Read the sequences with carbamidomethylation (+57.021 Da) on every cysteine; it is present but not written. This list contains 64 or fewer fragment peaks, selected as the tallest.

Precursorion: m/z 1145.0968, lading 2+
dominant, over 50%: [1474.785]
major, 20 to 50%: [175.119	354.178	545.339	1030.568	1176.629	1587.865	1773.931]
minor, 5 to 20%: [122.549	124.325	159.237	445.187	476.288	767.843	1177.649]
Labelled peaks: 175.119 (y1); 445.187 (b4); 545.339 (y5); 1176.629 (y11); 1474.785 (y15); 1587.865 (y16); 1773.931 (y17)
Assignment: ANCVAWLGGAIFGALQDILGSR
Certainty: very likely, 90%
Mods: only the fixed ones; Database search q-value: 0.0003; Protein match: Actin-related protein 10 (ACTR10, Q9NZ32)

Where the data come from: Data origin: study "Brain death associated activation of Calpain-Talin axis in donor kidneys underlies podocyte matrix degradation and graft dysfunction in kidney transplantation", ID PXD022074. Source organism: Homo sapiens. The protein sample was treated with trypsin for digestion. Spectrometer: Q Exactive HF.